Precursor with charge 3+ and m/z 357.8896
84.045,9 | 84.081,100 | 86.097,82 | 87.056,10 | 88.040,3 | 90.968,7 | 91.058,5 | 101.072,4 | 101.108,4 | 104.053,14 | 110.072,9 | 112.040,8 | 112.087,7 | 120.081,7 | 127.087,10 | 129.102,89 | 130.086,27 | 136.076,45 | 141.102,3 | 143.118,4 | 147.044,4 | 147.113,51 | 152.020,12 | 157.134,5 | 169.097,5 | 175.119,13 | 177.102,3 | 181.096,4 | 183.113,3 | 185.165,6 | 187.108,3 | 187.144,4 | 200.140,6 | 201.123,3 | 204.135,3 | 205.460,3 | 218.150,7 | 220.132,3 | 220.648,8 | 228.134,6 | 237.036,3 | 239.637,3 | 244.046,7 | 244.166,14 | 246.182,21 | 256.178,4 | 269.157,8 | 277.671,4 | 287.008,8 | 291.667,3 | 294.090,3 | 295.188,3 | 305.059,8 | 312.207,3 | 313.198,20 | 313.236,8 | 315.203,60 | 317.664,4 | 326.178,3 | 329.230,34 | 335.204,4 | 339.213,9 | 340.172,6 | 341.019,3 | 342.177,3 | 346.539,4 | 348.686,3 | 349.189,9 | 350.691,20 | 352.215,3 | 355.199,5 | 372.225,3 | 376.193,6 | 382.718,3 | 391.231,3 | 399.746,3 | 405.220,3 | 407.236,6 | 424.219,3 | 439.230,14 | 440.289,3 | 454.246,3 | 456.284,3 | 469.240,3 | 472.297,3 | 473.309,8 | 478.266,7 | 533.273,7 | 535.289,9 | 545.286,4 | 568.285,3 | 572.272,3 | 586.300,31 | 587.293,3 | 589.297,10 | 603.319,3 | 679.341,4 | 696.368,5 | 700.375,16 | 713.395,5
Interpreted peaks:
ion	m/z
imm K-NH3	84.081
imm L/I	86.097
imm N	87.056
imm D	88.040
a1	101.108
b2^2	129.102
y1-NH3	130.086
y1	147.113
y2	246.182
b5-NH3^2	291.667
internal INN	342.177
b6-NH3^2	348.686
precursor-NH3^3	352.215
b3-NH3	355.199
b3	372.225
y4-NH3	456.284
y4	473.309
b6-NH3	696.368
b6	713.395
Sequence: KKDINNIVK
P(correct): 99%
Elemental formula: C47H86N14O14
Monoisotopic mass: 1070.6448 Da
Explained intensity: 40%
Cleavages seen: 6 of 8
Protein match: COP9 signalosome complex subunit 7b (COPS7B, Q9H9Q2)
Protein positions: 164-172
Taxon: Homo sapiens
Neutral mass: 1070.647 Da
Residues whose order the peaks leave open: I4-N5

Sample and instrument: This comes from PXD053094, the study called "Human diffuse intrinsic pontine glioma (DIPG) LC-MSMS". This one is from Homo sapiens. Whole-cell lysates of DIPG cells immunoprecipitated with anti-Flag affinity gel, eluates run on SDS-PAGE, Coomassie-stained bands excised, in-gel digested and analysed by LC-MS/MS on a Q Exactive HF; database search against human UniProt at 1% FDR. Experimental condition: material: anti-Flag immunoprecipitate from whole-cell lysate; extract: Flag affinity pull-down, SDS-PAGE gel bands. Enzyme: trypsin. MS instrument: Q Exactive HF | fragmentation: HCD.